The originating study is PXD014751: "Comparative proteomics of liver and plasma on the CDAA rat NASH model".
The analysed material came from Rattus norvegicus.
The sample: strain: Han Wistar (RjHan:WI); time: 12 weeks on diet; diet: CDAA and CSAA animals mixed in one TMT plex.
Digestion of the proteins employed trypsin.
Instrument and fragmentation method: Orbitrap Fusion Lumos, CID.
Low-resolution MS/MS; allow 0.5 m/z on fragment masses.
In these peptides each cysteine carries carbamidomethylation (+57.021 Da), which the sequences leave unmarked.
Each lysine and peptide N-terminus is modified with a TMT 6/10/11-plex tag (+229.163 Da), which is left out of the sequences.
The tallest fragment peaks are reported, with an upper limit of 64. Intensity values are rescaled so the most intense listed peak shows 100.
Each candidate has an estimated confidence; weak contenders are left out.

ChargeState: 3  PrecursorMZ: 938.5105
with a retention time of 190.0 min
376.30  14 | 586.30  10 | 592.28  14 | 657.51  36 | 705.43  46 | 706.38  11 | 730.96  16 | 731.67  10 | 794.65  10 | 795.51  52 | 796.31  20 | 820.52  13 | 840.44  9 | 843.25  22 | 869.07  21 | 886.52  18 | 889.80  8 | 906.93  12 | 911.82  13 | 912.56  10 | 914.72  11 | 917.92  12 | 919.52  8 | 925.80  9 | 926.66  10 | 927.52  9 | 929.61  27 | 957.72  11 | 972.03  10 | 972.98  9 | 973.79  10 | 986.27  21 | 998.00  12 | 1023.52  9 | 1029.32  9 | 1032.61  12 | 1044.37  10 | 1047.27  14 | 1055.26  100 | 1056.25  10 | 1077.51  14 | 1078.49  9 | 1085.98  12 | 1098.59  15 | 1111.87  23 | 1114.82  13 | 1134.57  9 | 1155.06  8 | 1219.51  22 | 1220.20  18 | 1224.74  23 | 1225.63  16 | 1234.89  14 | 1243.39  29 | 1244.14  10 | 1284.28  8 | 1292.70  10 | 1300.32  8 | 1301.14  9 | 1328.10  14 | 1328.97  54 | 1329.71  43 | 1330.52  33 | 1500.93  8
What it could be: {"VQEQELKFEFEQDLSEK": 0.99}
Elemental formula: C118[13C]12H204N25[15N]3O40
Share of listed intensity explained: 52%
From protein: MICOS complex subunit Mic60 (Immt, Q3KR86)
Taxon: Rattus norvegicus
Order taken from the database: Q2-E3, Q4-E5, E11-Q12
Annotation:
376.30  14 [y1] | 586.30  10 [b3] | 592.28  14 [y3] | 657.51  36 [b7++] | 705.43  46 [y4] | 706.38  11 [y4 M+1] | 730.96  16 [b8++] | 731.67  10 [unknown] | 794.65  10 [unknown] | 795.51  52 [b9++] | 796.31  20 [unknown] | 820.52  13 [y5] | 840.44  9 [unknown] | 843.25  22 [b5] | 869.07  21 [b10++] | 886.52  18 [unknown] | 889.80  8 [unknown] | 906.93  12 [unknown] | 911.82  13 [unknown] | 912.56  10 [unknown] | 914.72  11 [unknown] | 917.92  12 [unknown] | 919.52  8 [unknown] | 925.80  9 [unknown] | 926.66  10 [unknown] | 927.52  9 [unknown] | 929.61  27 [y11++] | 957.72  11 [unknown] | 972.03  10 [unknown] | 972.98  9 [unknown] | 973.79  10 [unknown] | 986.27  21 [y12++] | 998.00  12 [b12++] | 1023.52  9 [unknown] | 1029.32  9 [unknown] | 1032.61  12 [unknown] | 1044.37  10 [unknown] | 1047.27  14 [unknown] | 1055.26  100 [b13++] | 1056.25  10 [unknown] | 1077.51  14 [y7] | 1078.49  9 [y7 M+1] | 1085.98  12 [unknown] | 1098.59  15 [unknown] | 1111.87  23 [b14++] | 1114.82  13 [y14++] | 1134.57  9 [unknown] | 1155.06  8 [b15++] | 1219.51  22 [b16++] | 1220.20  18 [unknown] | 1224.74  23 [y8] | 1225.63  16 [y8 M+1] | 1234.89  14 [unknown] | 1243.39  29 [y16++] | 1244.14  10 [unknown] | 1284.28  8 [unknown] | 1292.70  10 [unknown] | 1300.32  8 [unknown] | 1301.14  9 [unknown] | 1328.10  14 [unknown] | 1328.97  54 [unknown] | 1329.71  43 [unknown] | 1330.52  33 [unknown] | 1500.93  8 [y10]